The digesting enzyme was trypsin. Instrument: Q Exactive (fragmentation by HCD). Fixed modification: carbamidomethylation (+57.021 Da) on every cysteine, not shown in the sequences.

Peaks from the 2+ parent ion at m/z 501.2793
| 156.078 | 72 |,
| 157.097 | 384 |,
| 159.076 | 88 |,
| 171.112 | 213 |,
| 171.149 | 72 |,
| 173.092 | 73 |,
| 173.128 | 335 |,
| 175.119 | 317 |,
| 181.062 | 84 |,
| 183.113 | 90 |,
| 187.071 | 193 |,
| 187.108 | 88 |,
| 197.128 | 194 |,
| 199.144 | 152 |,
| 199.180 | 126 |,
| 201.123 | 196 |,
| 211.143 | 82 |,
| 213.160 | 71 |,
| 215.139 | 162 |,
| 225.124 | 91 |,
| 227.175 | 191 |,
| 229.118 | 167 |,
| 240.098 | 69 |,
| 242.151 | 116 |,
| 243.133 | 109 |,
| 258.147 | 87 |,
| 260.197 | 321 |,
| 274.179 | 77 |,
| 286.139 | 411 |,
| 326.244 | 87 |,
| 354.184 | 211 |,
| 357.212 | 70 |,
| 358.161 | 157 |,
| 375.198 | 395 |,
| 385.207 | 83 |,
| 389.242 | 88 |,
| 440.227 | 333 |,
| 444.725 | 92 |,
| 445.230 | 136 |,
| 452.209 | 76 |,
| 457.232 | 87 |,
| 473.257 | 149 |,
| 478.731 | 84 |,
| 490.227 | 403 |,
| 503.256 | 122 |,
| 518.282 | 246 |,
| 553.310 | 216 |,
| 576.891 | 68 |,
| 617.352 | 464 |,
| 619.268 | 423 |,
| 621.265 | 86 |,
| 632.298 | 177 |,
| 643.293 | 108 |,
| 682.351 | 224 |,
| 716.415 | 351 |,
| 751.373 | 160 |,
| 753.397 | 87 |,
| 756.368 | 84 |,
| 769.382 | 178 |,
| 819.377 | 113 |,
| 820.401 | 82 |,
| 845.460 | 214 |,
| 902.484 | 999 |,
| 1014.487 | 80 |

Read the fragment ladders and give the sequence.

In neutral form, the 2+ precursor at m/z 501.2793 has a mass of 1000.544 Da.

y series, read from the C-terminus, starting from water plus a proton (19.018):
y2 260.197: +241.179 = perhaps K + L/I (order unknown)
y3 389.242: +129.045 = E
y4 518.282: +129.040 = E
y5 617.352: +99.070 = V
y6 716.415: +99.063 = V
y7 845.460: +129.045 = E
y8 902.484: +57.024 = G
The whole peptide (MH+) lies 99.07 above the last y ion, matching V

From a start of one proton (1.007), the b ions read from the N-terminal end:
b 157.097: +156.090 = perhaps R, or G + V (order unknown)
b 286.139: +129.042 = E
b 385.207: +99.068 = V

Reading, N- to C-terminus: VGEVVEE<241.179> (unresolved stretches are given as masses).

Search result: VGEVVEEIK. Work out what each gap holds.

Gap 241.179 -> IK (241.179)
Total: 1000.544 Da calculated, 1000.544 Da from the precursor.

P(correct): 0.99
Matched peaks: y8 (902.484) | y5 (617.352) | b3 (286.139) | b2 (157.097) | y6 (716.415) | y2 (260.197) | y4 (518.282) | y7 (845.460) | internal VEE (358.161) | y3 (389.242) | a3 (258.147) | internal EVVE (457.232) | b4 (385.207) | a4 (357.212)